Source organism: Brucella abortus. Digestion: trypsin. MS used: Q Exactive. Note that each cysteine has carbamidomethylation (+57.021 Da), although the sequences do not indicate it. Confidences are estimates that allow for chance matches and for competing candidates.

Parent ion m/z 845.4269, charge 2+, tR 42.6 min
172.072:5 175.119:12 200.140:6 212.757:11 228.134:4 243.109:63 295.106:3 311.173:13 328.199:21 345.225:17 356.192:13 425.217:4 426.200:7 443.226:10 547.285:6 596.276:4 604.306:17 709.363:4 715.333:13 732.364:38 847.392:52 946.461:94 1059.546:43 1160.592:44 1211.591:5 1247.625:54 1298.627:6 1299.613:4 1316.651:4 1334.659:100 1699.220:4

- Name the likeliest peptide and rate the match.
  AGNISSTIVDQGSDAVR - 0.99

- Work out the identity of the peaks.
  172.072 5 GN internal
175.119 12 y1
200.140 6 NI-CO internal
212.757 11 unassigned
228.134 4 NI internal
243.109 63 b3
295.106 3 unassigned
311.173 13 unassigned
328.199 21 y3-NH3
345.225 17 y3
356.192 13 b4
425.217 4 b5-H2O
426.200 7 b5-NH3
443.226 10 b5
547.285 6 y5
596.276 4 unassigned
604.306 17 y6
709.363 4 unassigned
715.333 13 y7-NH3
732.364 38 y7
847.392 52 y8
946.461 94 y9
1059.546 43 y10
1160.592 44 y11
1211.591 5 unassigned
1247.625 54 y12
1298.627 6 unassigned
1299.613 4 unassigned
1316.651 4 y13-H2O
1334.659 100 y13
1699.220 4 unassigned

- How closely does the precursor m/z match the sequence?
  The computed m/z is 845.4237; the error is therefore +3.7 ppm.

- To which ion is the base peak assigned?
  m/z 1334.659 is labelled y13, which refers to the last 13 residues (SSTIVDQGSDAVR), charge 1+.

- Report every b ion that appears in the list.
  b3, b4 and b5.